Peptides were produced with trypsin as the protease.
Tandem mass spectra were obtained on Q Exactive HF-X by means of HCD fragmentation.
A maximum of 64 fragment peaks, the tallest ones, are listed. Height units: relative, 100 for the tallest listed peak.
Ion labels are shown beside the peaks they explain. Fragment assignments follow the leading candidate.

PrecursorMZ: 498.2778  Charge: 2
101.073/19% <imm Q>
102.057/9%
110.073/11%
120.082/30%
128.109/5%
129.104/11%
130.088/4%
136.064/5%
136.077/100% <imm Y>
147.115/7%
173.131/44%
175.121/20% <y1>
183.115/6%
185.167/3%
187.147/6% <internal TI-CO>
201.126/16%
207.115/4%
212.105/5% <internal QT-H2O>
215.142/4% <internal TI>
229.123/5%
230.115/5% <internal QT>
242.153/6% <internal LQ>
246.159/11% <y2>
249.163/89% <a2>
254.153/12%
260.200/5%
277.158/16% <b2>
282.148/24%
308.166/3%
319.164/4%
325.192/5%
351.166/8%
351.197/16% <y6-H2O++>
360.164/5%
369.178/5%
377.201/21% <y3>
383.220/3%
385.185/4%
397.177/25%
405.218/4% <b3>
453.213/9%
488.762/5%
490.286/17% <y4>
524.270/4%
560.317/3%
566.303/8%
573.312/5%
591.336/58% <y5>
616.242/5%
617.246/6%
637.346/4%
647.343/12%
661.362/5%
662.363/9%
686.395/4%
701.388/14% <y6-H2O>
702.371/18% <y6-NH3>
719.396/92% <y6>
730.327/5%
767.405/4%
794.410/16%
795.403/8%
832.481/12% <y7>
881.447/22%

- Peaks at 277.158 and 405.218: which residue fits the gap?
  The gap equals 128.060 and corresponds to glutamine (Q), which has a residue mass of 128.059.

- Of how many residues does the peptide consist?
  Number of residues: 8.

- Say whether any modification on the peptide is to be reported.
  No, none.

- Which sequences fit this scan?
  {"YLQTIMAR": "99%"}

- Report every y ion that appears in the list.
  y1, y2, y3, y4, y5, y6 and y7.

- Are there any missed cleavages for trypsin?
  There are none.